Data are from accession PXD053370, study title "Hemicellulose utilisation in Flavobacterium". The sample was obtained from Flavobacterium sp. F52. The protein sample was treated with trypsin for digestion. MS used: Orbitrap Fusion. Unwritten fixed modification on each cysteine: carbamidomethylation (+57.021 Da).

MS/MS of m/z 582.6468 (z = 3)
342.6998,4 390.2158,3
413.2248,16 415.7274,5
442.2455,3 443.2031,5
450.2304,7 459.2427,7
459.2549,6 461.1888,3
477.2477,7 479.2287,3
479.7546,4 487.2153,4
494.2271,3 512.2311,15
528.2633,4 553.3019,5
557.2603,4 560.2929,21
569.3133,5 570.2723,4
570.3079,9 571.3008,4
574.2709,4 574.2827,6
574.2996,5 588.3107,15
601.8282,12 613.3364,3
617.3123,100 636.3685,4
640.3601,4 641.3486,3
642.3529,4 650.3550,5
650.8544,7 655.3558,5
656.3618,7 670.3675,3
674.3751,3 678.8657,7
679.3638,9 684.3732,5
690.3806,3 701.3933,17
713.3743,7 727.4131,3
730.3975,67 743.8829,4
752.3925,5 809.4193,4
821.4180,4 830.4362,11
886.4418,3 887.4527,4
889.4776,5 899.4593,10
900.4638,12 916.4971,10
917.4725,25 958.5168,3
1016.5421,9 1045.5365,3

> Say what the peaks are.
b3 at 390.2158 | y3 at 413.2248 | b7++ at 415.7274 | int. GFTH at 443.2031 | b8-H2O++ at 450.2304 | b8++ at 459.2427 | int. PTLES at 528.2633 | y4 at 560.2929 | b5-H2O at 570.3079 | y10-NH3++ at 571.3008 | b5 at 588.3107 | y5 at 617.3123 | y12++ at 678.8657 | y12++ isotope at 679.3638 | b6-NH3 at 684.3732 | b6 at 701.3933 | y6-NH3 at 713.3743 | y6 at 730.3975 | y13-NH3++ at 743.8829 | y13++ at 752.3925 | y14++ at 809.4193 | b7 at 830.4362 | a8 at 889.4776 | b8-H2O at 899.4593 | y8 at 916.4971 | b8 at 917.4725 | b9 at 1016.5421 | y9 at 1045.5365

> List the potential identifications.
1. KNFPTLESVLGFTHR, probability 0.99